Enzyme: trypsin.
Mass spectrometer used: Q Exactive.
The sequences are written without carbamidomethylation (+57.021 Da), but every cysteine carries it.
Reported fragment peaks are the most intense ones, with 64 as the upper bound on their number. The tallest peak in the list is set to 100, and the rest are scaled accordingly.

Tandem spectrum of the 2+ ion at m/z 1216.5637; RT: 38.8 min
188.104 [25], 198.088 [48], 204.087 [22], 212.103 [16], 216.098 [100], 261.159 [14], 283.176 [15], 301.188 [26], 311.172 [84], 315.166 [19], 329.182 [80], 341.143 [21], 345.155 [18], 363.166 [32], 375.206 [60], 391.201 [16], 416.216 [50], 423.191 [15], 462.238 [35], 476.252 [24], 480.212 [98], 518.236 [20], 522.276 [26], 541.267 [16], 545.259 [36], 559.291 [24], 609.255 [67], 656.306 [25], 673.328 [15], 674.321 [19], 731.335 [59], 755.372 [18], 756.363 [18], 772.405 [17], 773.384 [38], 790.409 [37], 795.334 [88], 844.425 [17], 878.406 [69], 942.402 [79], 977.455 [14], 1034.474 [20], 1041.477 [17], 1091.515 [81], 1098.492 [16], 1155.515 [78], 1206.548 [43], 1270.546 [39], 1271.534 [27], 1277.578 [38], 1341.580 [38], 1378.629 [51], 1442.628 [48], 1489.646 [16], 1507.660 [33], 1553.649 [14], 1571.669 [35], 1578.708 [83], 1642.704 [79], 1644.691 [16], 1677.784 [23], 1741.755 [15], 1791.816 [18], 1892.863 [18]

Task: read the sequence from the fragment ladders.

Neutral mass 2431.113 Da (precursor m/z 1216.5637, 2+).

From the C-terminus, the y series, with water plus one proton (19.018) as its origin:
y ion 423.191: +404.173 = a gap (residues unknown)
y ion 480.212: +57.021 = G
y ion 609.255: +129.043 = E
y ion 795.334: +186.079 = W
y ion 942.402: +147.068 = F
y ion 1041.477: +99.075 = V
y ion 1098.492: +57.015 = G
y ion 1155.515: +57.023 = G
y ion 1270.546: +115.031 = D
y ion 1341.580: +71.034 = A
y ion 1442.628: +101.048 = T
y ion 1571.669: +129.041 = E
y ion 1642.704: +71.035 = A
Intact peptide (MH+) less the final y ion: 789.42 = a gap (residues unknown)

b ions: N-terminus first, starting mass one proton (1.007):
b2 216.098: +215.091 = possibly N + T, or Q + S
b3 329.182: +113.084 = L/I
b4 476.252: +147.070 = F
b ion 790.409: +314.157 = possibly K + W, or Q + W

Together the steps give <gap 215.091>LF<gap 314.157>AETADGGVFWEG<gap 404.173>, with each open stretch written as its mass. I and L are not distinguished.

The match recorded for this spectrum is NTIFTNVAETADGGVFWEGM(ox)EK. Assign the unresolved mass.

215.091 Da is NT, whose residues add up to 215.091.
314.157 Da is TNV, whose residues add up to 314.159.
404.173 Da is M(ox)EK, whose residues add up to 404.173.
Total: 2431.100 Da calculated, 2431.113 Da from the precursor.

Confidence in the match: 99%
Peak assignments: 188.104 is a2, 198.088 is b2-H2O, 216.098 is b2, 261.159 is int(IF), 301.188 is a3, 311.172 is b3-H2O, 315.166 is int(TNV), 329.182 is b3, 345.155 is int(FTN-H2O), 363.166 is int(FTN), 416.216 is y4-CH4SO, 423.191 is y3, 462.238 is int(FTNV), 476.252 is b4, 480.212 is y4, 545.259 is y5-CH4SO, 559.291 is b5-H2O, 609.255 is y5, 673.328 is b6-H2O, 731.335 is y6-CH4SO, 772.405 is b7-H2O, 773.384 is b7-NH3, 790.409 is b7, 795.334 is y6, 844.425 is b8-NH3, 878.406 is y7-CH4SO, 942.402 is y7, 1041.477 is y8, 1091.515 is y10-CH4SO, 1098.492 is y9, 1155.515 is y10, 1206.548 is y11-CH4SO, 1270.546 is y11, 1277.578 is y12-CH4SO, 1341.580 is y12, 1378.629 is y13-CH4SO, 1442.628 is y13, 1507.660 is y14-CH4SO, 1553.649 is y14-H2O, 1571.669 is y14, 1578.708 is y15-CH4SO, 1642.704 is y15, 1677.784 is y16-CH4SO, 1791.816 is y17-CH4SO, 1892.863 is y18-CH4SO